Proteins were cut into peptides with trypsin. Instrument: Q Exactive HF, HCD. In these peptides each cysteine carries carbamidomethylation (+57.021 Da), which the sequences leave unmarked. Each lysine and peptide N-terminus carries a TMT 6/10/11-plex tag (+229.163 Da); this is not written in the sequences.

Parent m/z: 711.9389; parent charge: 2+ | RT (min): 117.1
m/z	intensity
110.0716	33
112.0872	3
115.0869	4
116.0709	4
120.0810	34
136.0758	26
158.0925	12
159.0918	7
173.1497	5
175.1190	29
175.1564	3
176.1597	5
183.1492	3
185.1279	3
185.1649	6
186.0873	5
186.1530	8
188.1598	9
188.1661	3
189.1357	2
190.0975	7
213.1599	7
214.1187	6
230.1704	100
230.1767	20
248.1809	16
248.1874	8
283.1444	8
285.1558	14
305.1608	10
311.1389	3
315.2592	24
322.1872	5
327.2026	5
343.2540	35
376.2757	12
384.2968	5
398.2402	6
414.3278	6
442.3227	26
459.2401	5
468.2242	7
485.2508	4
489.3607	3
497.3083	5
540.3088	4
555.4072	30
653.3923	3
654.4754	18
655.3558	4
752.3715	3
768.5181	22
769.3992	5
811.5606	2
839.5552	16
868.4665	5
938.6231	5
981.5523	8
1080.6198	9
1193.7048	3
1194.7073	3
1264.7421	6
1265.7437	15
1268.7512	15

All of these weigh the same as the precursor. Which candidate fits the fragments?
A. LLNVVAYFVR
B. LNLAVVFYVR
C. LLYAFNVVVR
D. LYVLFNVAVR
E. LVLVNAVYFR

E fits best. Per candidate, the matched b and y ions number 6 for A, 4 for B, 3 for C, 3 for D and 15 for E.

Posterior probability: 99%
Interpreted peaks:
ion	m/z
y1+	175.12
y2+	322.19
y3+	485.25
y5+	655.36
y6+	769.40
y7+	868.47
y8+	981.55
y9+	1080.62
b1+	343.25
b2+	442.32
b3+	555.41
b4+	654.48
b5+	768.52
b6+	839.56
b7+	938.62
y1-NH3+	158.09
y2-NH3+	305.16
y3-NH3+	468.22
y6-NH3+	752.37
a1+	315.26
a2+	414.33
a6+	811.56
VL-CO internal	185.16
NA internal	186.09
VL internal	213.16
VN internal	214.12
YF-CO internal	283.14
VNA internal	285.16
YF internal	311.14
LVN internal	327.20
LVNA internal	398.24
imm(R-NH3)	112.09
imm(F)	120.08
imm(Y)	136.08
whole tag	230.17